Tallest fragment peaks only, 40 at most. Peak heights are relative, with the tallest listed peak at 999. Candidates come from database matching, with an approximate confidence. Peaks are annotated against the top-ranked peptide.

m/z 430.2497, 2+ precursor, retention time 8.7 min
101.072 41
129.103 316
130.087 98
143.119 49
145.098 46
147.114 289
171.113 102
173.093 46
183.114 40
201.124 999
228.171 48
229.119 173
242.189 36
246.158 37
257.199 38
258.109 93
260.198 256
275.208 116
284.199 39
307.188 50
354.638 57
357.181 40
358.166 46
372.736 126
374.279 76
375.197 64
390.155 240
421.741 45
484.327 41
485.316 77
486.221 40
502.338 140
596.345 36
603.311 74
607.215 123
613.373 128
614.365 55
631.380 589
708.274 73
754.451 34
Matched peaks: 147.114 [y1], 275.208 [y2], 374.279 [y3], 502.338 [y4], 631.380 [y5], 372.736 [y6^2], 229.119 [b2], 358.166 [b3], 486.221 [b4], 129.103 [y1-H2O], 130.087 [y1-NH3], 257.199 [y2-H2O], 484.327 [y4-H2O], 613.373 [y5-H2O], 307.188 [y5-H2O^2], 201.124 [a2], 421.741 [prec-NH3^2], 228.171 [VK internal], 258.109 [EQ internal], 357.181 [EQV internal], 101.072 [immonium Q]
Rank 1: DLEQVKK
Reliability: 99%
Mods: none; Monoisotopic mass: 858.4811 Da; Bond coverage: 6 of 6; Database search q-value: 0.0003; Precursor neutral mass: 858.485 Da

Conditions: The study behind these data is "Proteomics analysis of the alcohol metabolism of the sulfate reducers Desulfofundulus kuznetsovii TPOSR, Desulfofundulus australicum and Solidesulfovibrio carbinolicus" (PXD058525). Experimental condition: material: cells; genotype: wild type; treatment: electron donor: methanol; dose: 20 mM; medium: sulfate basal medium with cobalt and vitamin B12; time: mid-exponential phase. The peptides result from digestion with trypsin. The instrument in this experiment was Orbitrap Exploris 480; ions were fragmented by HCD.